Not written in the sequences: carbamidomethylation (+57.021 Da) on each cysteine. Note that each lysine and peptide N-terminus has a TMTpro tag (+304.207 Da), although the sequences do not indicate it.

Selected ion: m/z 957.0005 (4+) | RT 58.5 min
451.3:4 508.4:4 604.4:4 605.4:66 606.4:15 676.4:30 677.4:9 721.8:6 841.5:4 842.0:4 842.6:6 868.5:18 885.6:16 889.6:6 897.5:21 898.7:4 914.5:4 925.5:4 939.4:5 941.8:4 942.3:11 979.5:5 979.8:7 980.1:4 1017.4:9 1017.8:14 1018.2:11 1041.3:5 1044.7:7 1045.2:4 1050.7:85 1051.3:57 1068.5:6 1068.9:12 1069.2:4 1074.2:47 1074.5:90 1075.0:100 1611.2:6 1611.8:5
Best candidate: N[+0.9840]HKEEM[+15.9949]SQLTGQNSGDVNVEINVAPGK - 25%; or NHKEEM[+15.9949]SQLTGQN[+0.9840]SGDVNVEINVAPGK - 15%; or NHKEEM[+15.9949]SQLTGQNSGDVN[+0.9840]VEINVAPGK - 15%; or NHKEEM[+15.9949]SQ[+0.9840]LTGQNSGDVNVEINVAPGK - 10%
The site of the modification is ambiguous.
Fragment assignments (first sequence): b24+++ (1074.5), b23+++ (1050.7), y3+ (605.4), y4+ (676.4), y3+ iso1 (606.4), b22+++ (1017.8), y4+ iso1 (677.4), b21+++ (979.8), y6+ (889.6), y1+ (451.3), y2+ (508.4)

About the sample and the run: Sample species: Homo sapiens. Recorded for this sample: strain: Ramos; material: cells; extract: streptavidin enrichment of probe-labelled proteins (protein-directed ABPP); method: TMT multiplex, MS3, Orbitrap; multiplexed conditions: DMSO or competitors FWG-1A, FWG-1B, FWG-2A, FWG-2B (50 µM, 3 h) followed by alkyne probes FWG-3A, FWG-3B, FWG-4A, FWG-4B (10 µM, 1 h); fraction: 06. Protein cleavage by trypsin. Fragmentation type: CID. The fragment scans are low resolution (about ±0.5 m/z).